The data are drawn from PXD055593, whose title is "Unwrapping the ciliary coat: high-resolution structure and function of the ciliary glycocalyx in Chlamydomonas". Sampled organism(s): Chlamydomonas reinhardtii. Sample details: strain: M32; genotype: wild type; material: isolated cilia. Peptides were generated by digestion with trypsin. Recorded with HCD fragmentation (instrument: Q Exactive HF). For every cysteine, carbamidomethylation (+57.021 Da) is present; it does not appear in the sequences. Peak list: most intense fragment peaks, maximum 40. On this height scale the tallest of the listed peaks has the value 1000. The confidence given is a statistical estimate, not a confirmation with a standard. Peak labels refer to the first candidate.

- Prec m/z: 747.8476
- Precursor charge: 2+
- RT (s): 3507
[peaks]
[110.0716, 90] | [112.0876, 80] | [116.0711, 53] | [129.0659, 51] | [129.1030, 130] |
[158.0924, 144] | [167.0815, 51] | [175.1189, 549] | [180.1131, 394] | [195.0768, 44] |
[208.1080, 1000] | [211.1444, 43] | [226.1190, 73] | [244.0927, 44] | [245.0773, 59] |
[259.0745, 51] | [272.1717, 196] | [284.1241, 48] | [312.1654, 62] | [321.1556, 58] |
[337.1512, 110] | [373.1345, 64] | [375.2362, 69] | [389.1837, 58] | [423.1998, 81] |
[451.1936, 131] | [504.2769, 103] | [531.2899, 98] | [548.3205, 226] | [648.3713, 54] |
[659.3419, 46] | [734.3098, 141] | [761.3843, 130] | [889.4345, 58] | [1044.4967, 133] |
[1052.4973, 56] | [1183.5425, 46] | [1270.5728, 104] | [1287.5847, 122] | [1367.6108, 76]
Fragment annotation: {"175.1189": "y1 +R", "375.2362": "y3 +SL", "504.2769": "y4 +E", "761.3843": "y6 +QE", "1044.4967": "y9 +PAD", "226.1190": "b2 +QP", "337.1512": "b3 +E[Dehydrated]", "451.1936": "b4 +N", "734.3098": "b7 +PAD", "158.0924": "y1-NH3", "208.1080": "b2-H2O", "423.1998": "a4", "244.0927": "internal DQ", "284.1241": "internal PAD", "373.1345": "internal DQE", "112.0876": "imm(R-NH3)"}
Candidate sequences:
  QPE[Dehydrated]NPADQEESLR (confidence 60%)
Neutral mass: 1493.681 Da